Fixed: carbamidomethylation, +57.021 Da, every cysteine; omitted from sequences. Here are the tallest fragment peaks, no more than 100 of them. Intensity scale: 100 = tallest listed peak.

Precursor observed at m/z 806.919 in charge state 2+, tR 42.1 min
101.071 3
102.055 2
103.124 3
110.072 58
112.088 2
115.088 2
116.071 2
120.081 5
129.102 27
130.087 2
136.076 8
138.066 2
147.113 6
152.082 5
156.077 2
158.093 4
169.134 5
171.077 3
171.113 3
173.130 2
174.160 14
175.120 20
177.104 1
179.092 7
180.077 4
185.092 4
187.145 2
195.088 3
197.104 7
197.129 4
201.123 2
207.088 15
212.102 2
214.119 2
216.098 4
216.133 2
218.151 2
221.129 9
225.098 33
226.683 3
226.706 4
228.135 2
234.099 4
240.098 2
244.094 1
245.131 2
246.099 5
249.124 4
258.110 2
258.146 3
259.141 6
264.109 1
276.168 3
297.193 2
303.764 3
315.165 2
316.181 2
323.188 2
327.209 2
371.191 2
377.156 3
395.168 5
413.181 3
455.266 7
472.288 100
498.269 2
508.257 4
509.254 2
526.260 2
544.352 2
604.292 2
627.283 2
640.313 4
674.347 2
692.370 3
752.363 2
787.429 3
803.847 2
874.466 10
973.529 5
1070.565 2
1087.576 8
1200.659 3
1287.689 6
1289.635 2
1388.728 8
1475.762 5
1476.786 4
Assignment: HSTSINVSLSDPVTR
Match probability: 99%
Elemental formula: C67H113N21O25
Monoisotopic mass: 1611.8216 Da
Share of listed intensity explained: 64%
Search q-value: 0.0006
Source protein: Acetyl-CoA carboxylase, isoform A (Acc, A1Z784)
Species: Drosophila melanogaster
Neutral mass: 1611.823 Da
Peak labels: {"110.072": "immonium H", "112.088": "immonium R-NH3", "158.093": "y1-NH3", "169.134": "internal PV-CO", "173.130": "internal SI-CO", "175.120": "y1", "197.104": "a2", "197.129": "internal PV", "201.123": "internal SI", "207.088": "b2-H2O", "214.119": "internal NV", "225.098": "b2", "228.135": "internal IN", "259.141": "y2-NH3", "276.168": "y2", "315.165": "internal SIN", "395.168": "b4-H2O", "413.181": "b4", "455.266": "y4-NH3", "472.288": "y4", "498.269": "a5", "508.257": "b5-H2O", "526.260": "b5", "640.313": "b6", "674.347": "y6", "787.429": "y7", "874.466": "y8", "973.529": "y9", "1070.565": "y10-NH3", "1087.576": "y10", "1200.659": "y11", "1287.689": "y12", "1388.728": "y13", "1475.762": "y14"}

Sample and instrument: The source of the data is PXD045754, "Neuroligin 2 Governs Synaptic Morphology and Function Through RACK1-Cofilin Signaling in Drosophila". Species of origin: Drosophila melanogaster. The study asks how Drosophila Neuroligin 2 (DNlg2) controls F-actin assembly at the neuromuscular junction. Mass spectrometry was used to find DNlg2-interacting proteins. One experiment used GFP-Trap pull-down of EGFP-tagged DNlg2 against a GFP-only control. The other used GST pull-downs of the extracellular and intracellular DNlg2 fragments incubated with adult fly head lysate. Proteolysis was carried out with trypsin. Data were collected with HCD fragmentation on Q Exactive.